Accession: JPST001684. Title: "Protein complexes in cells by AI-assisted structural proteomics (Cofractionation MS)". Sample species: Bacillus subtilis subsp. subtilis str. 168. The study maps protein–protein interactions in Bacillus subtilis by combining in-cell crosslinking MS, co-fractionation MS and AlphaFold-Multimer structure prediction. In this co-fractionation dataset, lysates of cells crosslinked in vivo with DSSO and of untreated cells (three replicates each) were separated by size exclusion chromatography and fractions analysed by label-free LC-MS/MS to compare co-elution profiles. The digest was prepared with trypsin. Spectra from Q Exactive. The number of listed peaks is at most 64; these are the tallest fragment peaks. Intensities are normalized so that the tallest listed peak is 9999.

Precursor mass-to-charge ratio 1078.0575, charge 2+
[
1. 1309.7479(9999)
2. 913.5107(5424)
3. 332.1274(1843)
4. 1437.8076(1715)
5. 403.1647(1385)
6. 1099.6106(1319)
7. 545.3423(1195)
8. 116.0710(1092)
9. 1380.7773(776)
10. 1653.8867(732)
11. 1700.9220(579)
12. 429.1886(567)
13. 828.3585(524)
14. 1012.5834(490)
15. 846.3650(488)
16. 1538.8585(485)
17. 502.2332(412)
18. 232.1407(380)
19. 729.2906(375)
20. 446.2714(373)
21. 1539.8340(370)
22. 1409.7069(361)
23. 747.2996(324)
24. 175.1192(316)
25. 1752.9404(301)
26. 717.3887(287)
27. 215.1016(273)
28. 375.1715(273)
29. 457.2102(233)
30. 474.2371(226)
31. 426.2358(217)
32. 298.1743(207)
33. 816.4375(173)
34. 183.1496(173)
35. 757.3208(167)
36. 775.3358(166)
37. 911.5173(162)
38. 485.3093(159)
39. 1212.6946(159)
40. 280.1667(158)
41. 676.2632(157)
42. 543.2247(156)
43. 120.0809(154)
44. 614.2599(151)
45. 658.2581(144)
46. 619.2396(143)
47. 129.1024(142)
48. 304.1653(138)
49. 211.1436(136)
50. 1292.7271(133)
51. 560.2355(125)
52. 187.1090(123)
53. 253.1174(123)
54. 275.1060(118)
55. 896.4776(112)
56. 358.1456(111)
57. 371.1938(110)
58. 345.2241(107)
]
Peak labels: {"y1 +R": 175.1192, "y2 +G": 232.1407, "y3 +L": 345.2241, "y4 +T": 446.2714, "y5 +V": 545.3423, "y7 +GD": 717.3887, "y9 +PV": 913.5107, "y10 +V": 1012.5834, "y11 +S": 1099.6106, "y12 +I": 1212.6946, "y13 +P": 1309.7479, "y14 +A": 1380.7773, "y15 +G": 1437.8076, "y16 +T": 1538.8585, "y17 +D": 1653.8867, "y18 +V": 1752.9404, "b3 +GME[Methyl]": 332.1274, "b4 +A": 403.1647, "b5 +V": 502.2332, "b8 +DTG": 775.3358, "b9 +A": 846.3650, "y9-NH3": 896.4776, "y13-NH3": 1292.7271, "b8-H2O": 757.3208, "b9-H2O": 828.3585, "a4": 375.1715, "a5": 474.2371, "internal PI-CO": 183.1496, "internal SV": 187.1090, "internal PI": 211.1436, "internal E[Methyl]A": 215.1016, "internal ME[Methyl]": 275.1060, "internal PIS-H2O": 280.1667, "internal PIS": 298.1743, "internal VGDV": 371.1938}
Suggested sequence: GME[Methyl]AVDTGAPISVPVGDVTLGR
P(correct): 0.85
Competing matches: anything else, 0.15
Mods: methylation on E3
Elemental formula: C92H155N25O32S
Mass error: +0.6 ppm
Intensity explained: 83%
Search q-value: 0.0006
Residues the ladder does not order: G1-E3, P14-V15, G16-D17